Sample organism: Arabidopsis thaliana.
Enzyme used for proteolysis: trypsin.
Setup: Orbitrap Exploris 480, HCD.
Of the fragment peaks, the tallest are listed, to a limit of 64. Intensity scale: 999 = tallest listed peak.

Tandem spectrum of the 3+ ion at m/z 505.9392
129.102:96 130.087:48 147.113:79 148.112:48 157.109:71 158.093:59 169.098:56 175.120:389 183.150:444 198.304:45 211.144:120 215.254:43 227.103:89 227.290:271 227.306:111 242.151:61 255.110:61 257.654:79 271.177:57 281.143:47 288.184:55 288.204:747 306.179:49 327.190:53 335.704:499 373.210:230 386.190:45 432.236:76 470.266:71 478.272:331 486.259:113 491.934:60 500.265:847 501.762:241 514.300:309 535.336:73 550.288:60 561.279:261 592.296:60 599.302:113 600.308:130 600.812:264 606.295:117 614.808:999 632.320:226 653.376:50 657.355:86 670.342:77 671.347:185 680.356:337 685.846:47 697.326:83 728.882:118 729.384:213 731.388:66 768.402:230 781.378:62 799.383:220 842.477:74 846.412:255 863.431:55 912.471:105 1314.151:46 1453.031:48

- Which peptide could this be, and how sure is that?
  RFQEAVDRPEIR [very high]

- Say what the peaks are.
  y1-18 157.109
y1-17 158.093
y1 175.120
int. PE 227.103
y4^2 257.654
y2-17 271.177
b4^2 281.143
y2 288.204
y5-17^2 327.190
y5^2 335.704
b3 432.236
y8^2 478.272
precursor-17^3 500.265
b8^2 501.762
y4 514.300
b9^2 550.288
b4 561.279
b10-17^2 606.295
b10^2 614.808
b5 632.320
y5-17 653.376
b11^2 671.347
y11^2 680.356
b6 731.388
y6-17 768.402
b7 846.412

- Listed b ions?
  b3, b4, b5, b6, b7, b8, b9, b10 and b11.

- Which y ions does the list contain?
  y1, y2, y4, y5, y8 and y11.